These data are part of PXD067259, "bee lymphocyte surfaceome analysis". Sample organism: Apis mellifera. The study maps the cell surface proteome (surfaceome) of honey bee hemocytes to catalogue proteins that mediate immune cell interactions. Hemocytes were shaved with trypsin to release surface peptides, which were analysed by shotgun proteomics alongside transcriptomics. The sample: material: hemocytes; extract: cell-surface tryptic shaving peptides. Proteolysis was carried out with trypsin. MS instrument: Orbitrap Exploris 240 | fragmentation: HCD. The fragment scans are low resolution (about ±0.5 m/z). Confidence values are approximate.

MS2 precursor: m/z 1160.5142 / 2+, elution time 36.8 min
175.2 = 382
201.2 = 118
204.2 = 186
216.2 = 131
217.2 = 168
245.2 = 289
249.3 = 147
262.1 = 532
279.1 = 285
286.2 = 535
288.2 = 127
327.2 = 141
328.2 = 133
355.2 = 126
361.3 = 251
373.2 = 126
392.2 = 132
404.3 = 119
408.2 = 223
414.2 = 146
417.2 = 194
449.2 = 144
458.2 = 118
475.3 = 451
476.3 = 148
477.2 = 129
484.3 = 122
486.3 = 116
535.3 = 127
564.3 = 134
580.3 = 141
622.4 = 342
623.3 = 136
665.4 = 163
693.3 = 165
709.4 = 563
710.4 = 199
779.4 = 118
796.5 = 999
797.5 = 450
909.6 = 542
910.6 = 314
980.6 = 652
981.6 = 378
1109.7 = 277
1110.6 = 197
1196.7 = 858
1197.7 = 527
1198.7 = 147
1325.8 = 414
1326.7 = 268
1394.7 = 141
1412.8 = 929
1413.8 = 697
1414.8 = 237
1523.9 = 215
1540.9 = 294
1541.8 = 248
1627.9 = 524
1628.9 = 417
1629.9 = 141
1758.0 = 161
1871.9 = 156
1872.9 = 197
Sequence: GDIYDESQSESEALSSFNVSR - confident
Calculated mass: 2319.0139 Da | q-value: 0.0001 | Protein match: Uncharacterized protein LOC409713 isoform X1 (LOC409713, A0A7M7M1B6) | Protein positions: 593-613 | Species: Apis mellifera | Precursor neutral mass: 2319.014 Da | Stretches of unproven order: G1-I3
Labelled peaks: 175.2 = y1, 245.2 = y2-NH3, 262.1 = y2, 286.2 = b3, 361.3 = y3, 449.2 = b4, 458.2 = y4-NH3, 475.3 = y4, 476.3 = y4 isotope, 564.3 = b5, 622.4 = y5, 623.3 = y5 isotope, 665.4 = a6, 693.3 = b6, 709.4 = y6, 710.4 = y6 isotope, 796.5 = y7, 797.5 = y7 isotope, 909.6 = y8, 910.6 = y8 isotope, 980.6 = y9, 981.6 = y9 isotope, 1109.7 = y10, 1110.6 = y10 isotope, 1196.7 = y11, 1197.7 = y11 isotope, 1325.8 = y12, 1326.7 = y12 isotope, 1394.7 = b13-NH3 or y13-H2O, 1412.8 = y13, 1413.8 = y13 isotope, 1523.9 = y14-NH3, 1540.9 = y14, 1541.8 = y14 isotope, 1627.9 = y15, 1628.9 = y15 isotope, 1871.9 = y17, 1872.9 = y17 isotope